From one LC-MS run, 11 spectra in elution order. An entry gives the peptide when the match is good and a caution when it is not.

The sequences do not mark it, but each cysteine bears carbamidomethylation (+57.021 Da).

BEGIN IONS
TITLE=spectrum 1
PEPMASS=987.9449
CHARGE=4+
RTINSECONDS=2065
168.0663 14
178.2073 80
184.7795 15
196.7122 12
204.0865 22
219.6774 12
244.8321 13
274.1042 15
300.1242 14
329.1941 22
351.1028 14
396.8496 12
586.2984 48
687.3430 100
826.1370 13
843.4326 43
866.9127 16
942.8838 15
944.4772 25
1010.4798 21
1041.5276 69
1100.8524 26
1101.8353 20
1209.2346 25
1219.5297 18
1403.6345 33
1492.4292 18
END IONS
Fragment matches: no assignments
ID: no confident match
Neutral mass: 3947.750 Da

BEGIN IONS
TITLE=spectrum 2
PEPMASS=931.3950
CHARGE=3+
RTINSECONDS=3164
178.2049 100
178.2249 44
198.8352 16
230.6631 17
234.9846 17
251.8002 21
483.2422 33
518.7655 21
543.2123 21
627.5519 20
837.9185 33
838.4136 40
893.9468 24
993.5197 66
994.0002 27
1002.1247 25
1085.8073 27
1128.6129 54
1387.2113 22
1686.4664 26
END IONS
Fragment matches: no assignments
ID: unassigned
Neutral mass: 2791.163 Da

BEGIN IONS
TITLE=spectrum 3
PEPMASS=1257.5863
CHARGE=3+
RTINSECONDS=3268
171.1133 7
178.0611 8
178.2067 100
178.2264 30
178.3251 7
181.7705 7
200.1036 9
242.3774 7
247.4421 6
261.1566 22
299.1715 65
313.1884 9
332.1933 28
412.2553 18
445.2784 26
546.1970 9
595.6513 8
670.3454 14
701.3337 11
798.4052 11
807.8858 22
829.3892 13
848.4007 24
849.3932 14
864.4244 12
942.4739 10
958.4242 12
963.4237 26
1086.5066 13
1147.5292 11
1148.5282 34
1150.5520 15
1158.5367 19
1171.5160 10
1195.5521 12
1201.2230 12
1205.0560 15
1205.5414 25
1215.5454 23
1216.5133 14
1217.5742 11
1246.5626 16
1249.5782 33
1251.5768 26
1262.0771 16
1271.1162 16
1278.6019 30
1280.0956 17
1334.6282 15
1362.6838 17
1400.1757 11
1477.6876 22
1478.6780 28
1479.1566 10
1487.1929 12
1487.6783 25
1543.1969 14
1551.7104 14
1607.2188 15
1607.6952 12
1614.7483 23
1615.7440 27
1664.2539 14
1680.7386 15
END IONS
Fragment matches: 261.1566 = y2 +NK, 332.1933 = y3 +A, 445.2784 = y4 +I, 848.4007 = y7 +CQD, 963.4237 = y8 +D, 1148.5282 = y10 +GK, 1249.5782 = y11 +T, 1362.6838 = y12 +I, 1477.6876 = y13 +D, 1614.7483 = y14 +H, 807.8858 = y14++, 864.4244 = y15++ +I, 1278.6019 = y22++, 1487.1929 = y25++ +CQE, 1615.7440 = y27++ +EQ, 171.1133 = b2 +VA, 299.1715 = b3 +Q, 412.2553 = b4 +L, 670.3454 = b6 +EE, 798.4052 = b7 +Q, 958.4242 = b8 +C, 1086.5066 = b9 +Q, 1215.5454 = b10 +E, 1147.5292 = b19++, 1205.0560 = b20++ +D, 1334.6282 = y23-NH3++, 1478.6780 = y25-NH3++, 1607.2188 = y27-NH3++, 1251.5768 = precursor-H2O+++, 200.1036 = internal AQ, 313.1884 = internal AQL, 546.1970 = internal EQCQ, 701.3337 = internal PCKDTV
ID: VAQLEEQCQEPCKDTVQIHDITGKDCQDIANK 0.99
Calculated mass: 3769.7346 Da | Matched intensity: 57% | Neutral mass: 3769.737 Da

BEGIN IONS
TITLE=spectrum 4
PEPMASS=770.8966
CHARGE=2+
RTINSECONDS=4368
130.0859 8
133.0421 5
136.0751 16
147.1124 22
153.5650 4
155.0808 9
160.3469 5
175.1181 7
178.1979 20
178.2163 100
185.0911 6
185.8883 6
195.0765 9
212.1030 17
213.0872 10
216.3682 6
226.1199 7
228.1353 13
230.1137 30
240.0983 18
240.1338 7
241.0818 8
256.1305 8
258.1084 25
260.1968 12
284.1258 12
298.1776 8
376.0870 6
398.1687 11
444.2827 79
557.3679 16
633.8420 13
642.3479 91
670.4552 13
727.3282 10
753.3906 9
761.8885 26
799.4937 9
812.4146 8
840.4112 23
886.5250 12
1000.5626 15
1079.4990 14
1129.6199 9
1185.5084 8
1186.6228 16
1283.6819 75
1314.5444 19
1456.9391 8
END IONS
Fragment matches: 147.1124 = y1 +K, 260.1968 = y2 +L, 444.2827 = y4 +PS, 557.3679 = y5 +L, 670.4552 = y6 +I, 799.4937 = y7 +E, 886.5250 = y8 +S, 1000.5626 = y9 +N, 1129.6199 = y10 +E, 1186.6228 = y11 +G, 1283.6819 = y12 +P, 642.3479 = y12++, 258.1084 = b2 +QE, 130.0859 = y1-NH3, 633.8420 = y12-NH3++, 240.0983 = b2-H2O, 241.0818 = b2-NH3, 1079.4990 = b10-H2O, 230.1137 = a2, 761.8885 = precursor-H2O++, 155.0808 = internal PG, 185.0911 = internal PS, 284.1258 = internal EPG, 298.1776 = internal LPS, 398.1687 = internal PGEN
ID: QEPGENSEILPSLK 0.99
Calculated mass: 1539.7781 Da | Matched intensity: 63% | Protein's organism: Macaca mulatta | Neutral mass: 1539.779 Da

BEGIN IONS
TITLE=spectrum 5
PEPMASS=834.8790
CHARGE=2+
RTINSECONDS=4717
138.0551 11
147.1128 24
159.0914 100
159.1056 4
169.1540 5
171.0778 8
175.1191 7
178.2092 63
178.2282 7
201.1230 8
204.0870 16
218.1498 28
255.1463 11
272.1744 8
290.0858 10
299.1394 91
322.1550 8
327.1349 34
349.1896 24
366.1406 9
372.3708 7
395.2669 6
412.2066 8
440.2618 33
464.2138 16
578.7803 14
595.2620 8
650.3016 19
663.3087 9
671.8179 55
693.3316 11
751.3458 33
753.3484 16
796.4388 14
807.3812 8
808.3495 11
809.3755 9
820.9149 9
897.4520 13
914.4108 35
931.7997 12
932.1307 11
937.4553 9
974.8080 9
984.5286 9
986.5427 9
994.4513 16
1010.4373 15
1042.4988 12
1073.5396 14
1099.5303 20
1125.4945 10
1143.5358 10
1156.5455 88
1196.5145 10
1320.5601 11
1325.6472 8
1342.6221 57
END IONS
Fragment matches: 147.1128 = y1 +K, 218.1498 = y2 +A, 349.1896 = y3 +M, 464.2138 = y4 +D, 650.3016 = y5 +W, 751.3458 = y6 +T, 914.4108 = y7 +Y, 1042.4988 = y8 +K, 1099.5303 = y9 +G, 1156.5455 = y10 +G, 578.7803 = y10++, 1342.6221 = y11 +W, 671.8179 = y11++, 753.3484 = y12++ +Y, 327.1349 = b2 +YY, 1320.5601 = b10, 201.1230 = y2-NH3, 663.3087 = y11-NH3++, 299.1394 = a2, 159.0914 = imm W
ID: YYWGGKYTWDMAK 0.99
Calculated mass: 1667.7442 Da | Matched intensity: 61% | Neutral mass: 1667.743 Da

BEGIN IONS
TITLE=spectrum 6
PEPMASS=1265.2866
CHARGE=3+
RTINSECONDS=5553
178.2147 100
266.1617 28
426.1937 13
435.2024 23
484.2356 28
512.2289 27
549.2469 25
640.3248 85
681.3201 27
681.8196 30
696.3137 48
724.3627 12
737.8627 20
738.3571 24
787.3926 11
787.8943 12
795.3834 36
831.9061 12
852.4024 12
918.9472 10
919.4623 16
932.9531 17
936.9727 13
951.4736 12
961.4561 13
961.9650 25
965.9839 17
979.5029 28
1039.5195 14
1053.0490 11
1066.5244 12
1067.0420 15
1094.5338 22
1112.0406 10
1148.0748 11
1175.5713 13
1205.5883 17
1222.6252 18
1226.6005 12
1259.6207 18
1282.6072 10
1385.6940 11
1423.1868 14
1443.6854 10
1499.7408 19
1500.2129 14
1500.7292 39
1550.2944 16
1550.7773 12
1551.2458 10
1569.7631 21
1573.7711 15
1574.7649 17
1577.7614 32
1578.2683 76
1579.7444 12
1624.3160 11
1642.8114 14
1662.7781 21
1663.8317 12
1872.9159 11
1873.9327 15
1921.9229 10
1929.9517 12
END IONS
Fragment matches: 435.2024 = y3 +CQK, 549.2469 = y4 +N, 696.3137 = y5 +F, 795.3834 = y6 +V, 979.5029 = y8 +AI, 1094.5338 = y9 +D, 1222.6252 = y10 +K, 1385.6940 = y11 +Y, 1499.7408 = y12 +N, 1662.7781 = y13 +Y, 831.9061 = y13++, 1872.9159 = y15 +PI, 936.9727 = y15++, 1929.9517 = y16 +G, 1577.7614 = y28++, 512.2289 = b4, 640.3248 = b5 +K, 852.4024 = b7 +PD, 951.4736 = b8 +V, 1175.5713 = b10 +SH, 681.3201 = b12++ +GE, 737.8627 = b13++ +I, 1573.7711 = b14 +V, 787.3926 = b14++, 932.9531 = b17++ +SGF, 1921.9229 = b18 +G, 961.4561 = b18++, 1066.5244 = b20++ +PI, 1148.0748 = b21++ +Y, 1443.6854 = b26++, 1500.2129 = b27++ +I, 1205.5883 = y10-NH3, 1642.8114 = b15-H2O, 484.2356 = a4, 1259.6207 = precursor-NH3+++, 266.1617 = internal HK, 426.1937 = internal CHK, 681.8196 = b12++ isotope, 787.8943 = b14++ isotope, 961.9650 = b18++ isotope, 1574.7649 = b14 isotope, 1578.2683 = y28++ isotope, 1873.9327 = y15 isotope
ID: ITCHKPDVSHGEIVSGFGPIYNYKDAIVFNCQK 0.99
Calculated mass: 3792.8392 Da | Matched intensity: 70% | Neutral mass: 3792.838 Da

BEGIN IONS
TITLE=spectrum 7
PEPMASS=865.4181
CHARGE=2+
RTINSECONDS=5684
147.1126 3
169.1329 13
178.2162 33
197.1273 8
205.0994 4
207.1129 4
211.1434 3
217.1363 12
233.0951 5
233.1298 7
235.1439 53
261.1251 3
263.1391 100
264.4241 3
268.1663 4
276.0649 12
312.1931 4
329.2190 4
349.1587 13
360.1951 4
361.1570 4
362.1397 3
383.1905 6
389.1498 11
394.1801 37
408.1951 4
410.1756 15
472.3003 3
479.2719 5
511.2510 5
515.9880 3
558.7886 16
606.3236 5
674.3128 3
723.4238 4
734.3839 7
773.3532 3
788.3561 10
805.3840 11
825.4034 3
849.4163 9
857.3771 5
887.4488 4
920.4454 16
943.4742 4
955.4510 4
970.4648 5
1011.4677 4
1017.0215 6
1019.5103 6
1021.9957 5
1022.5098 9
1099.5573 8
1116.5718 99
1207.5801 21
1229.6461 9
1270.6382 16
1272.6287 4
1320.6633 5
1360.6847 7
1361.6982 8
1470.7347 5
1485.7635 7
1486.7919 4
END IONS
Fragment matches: 147.1126 = y1 +K, 825.4034 = y6, 1011.4677 = y8 +AD, 1207.5801 = y10 +PV, 1320.6633 = y11 +L, 263.1391 = b2 +YV, 410.1756 = b3 +M[Oxidation], 235.1439 = a2, 268.1663 = internal PVA, 360.1951 = internal VM[Oxidation]L, 383.1905 = internal PVAD, 511.2510 = internal PVADQ, 674.3128 = internal PVADQY
ID: YVM[Oxidation]LPVADQYNCIK 0.90
Calculated mass: 1728.8215 Da | Matched intensity: 32% | Neutral mass: 1728.822 Da

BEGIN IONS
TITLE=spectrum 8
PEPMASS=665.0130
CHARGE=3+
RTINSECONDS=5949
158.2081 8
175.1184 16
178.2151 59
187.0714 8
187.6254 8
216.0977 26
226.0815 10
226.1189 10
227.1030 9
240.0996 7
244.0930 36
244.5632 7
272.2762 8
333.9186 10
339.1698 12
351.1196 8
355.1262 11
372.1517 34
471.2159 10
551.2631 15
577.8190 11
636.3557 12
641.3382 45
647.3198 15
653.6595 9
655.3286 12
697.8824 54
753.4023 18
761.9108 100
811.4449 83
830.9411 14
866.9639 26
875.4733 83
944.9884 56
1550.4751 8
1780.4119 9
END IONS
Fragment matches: 175.1184 = y1 +R, 641.3382 = y10++, 697.8824 = y11++ +I, 761.9108 = y12++ +Q, 811.4449 = y13++ +V, 875.4733 = y14++ +Q, 244.0930 = b2 +NE, 372.1517 = b3 +Q, 471.2159 = b4 +V, 753.4023 = y12-NH3++, 866.9639 = y14-NH3++, 226.0815 = b2-H2O, 355.1262 = b3-NH3, 216.0977 = a2
ID: NEQVQIQAVLYNFRDR 0.90
Calculated mass: 1992.0177 Da | Matched intensity: 64% | Neutral mass: 1992.017 Da

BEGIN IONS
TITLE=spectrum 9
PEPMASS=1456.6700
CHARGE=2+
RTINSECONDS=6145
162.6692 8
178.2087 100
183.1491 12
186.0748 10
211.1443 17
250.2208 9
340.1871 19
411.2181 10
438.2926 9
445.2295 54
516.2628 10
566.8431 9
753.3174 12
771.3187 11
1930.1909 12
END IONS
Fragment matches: 445.2295 = y4, 516.2628 = y5 +A, 771.3187 = b6, 753.3174 = b6-H2O, 340.1871 = internal PLE
ID: EQQQQEQQQEQQQEQVQMLAPLES 0.60 or something unlisted 0.40
Neutral mass: 2911.325 Da

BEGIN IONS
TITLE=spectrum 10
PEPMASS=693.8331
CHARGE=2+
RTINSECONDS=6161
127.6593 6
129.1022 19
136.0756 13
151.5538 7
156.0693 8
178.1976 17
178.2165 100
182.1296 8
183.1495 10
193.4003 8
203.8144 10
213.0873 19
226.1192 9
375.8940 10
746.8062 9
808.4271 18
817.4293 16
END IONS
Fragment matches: no assignments
ID: not identified
Neutral mass: 1385.652 Da

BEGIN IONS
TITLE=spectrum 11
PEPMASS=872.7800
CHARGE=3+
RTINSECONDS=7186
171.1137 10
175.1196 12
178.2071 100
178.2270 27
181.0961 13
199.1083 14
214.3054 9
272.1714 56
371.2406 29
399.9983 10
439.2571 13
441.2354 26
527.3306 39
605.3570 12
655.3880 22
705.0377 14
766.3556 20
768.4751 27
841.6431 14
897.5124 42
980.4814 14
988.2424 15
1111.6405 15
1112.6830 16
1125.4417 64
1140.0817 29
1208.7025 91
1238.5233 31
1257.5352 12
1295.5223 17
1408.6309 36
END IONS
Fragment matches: 175.1196 = y1 +R, 272.1714 = y2 +P, 371.2406 = y3 +V, 527.3306 = y5 +GV, 655.3880 = y6 +Q, 768.4751 = y7 +L, 897.5124 = y8 +E, 1111.6405 = y10 +TL, 1208.7025 = y11 +P, 171.1137 = b2 +AV, 1408.6309 = b14, 181.0961 = internal PT-H2O, 199.1083 = internal PT, 441.2354 = internal PTLE
ID: AVPPNNSNAAEDDLPTLELQGVVPR 0.90
Calculated mass: 2615.3191 Da | Matched intensity: 51% | Neutral mass: 2615.318 Da

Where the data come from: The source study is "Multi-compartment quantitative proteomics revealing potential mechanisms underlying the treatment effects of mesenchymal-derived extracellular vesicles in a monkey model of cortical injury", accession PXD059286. The material is from Macaca mulatta. Experimental condition: material: depleted plasma; health: cortical injury of primary motor cortex; time: 14 days after injury (before second infusion). The protease used was trypsin. Data were collected with HCD fragmentation on Orbitrap Fusion Lumos.